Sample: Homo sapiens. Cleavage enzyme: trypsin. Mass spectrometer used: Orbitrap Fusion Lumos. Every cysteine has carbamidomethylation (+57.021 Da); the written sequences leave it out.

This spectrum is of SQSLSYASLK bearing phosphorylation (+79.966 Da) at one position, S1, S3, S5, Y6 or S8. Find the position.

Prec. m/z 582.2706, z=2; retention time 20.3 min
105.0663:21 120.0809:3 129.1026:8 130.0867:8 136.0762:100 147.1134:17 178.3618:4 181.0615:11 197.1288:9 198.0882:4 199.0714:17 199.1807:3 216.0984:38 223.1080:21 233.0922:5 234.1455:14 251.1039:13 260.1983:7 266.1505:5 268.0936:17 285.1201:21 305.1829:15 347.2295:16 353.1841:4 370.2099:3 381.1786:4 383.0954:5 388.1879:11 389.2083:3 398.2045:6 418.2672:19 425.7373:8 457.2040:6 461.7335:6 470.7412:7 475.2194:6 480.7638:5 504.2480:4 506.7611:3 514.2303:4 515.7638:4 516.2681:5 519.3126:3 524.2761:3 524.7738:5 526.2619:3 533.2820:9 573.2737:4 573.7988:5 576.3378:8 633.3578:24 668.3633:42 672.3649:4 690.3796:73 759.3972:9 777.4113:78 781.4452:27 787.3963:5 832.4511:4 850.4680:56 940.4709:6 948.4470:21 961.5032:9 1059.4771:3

The modification is placed on S3, which gives SQS(ph)LSYASLK. b2 at 216.0984 and y8 at 948.4470: consistent with S3, not with S1. Supporting ion data: b3 at 383.0954, y6 at 668.3633 and y7 at 781.4452. Fit: S3, not S5. Take b3 at 383.0954, y6 at 668.3633 and y7 at 781.4452: this evidence fits S3 and not Y6.

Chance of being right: 99%
Peak labels: y1 = 147.1134, y2 = 260.1983, y3 = 347.2295, y4 = 418.2672, y6 = 668.3633, y7 = 781.4452, y8 = 948.4470, b2 = 216.0984, b3 = 383.0954, y1-H2O = 129.1026, y1-NH3 = 130.0867, y8-H3PO4 = 850.4680, y8-H3PO4++ = 425.7373, y9-NH3 = 1059.4771, b2-H2O = 198.0882, b2-NH3 = 199.0714, b3-H3PO4 = 285.1201, b4-H3PO4 = 398.2045, parent-H3PO4++ = 533.2820, int(SY-CO) = 223.1080, int(SY-H2O) = 233.0922, int(SY) = 251.1039, Y immonium = 136.0762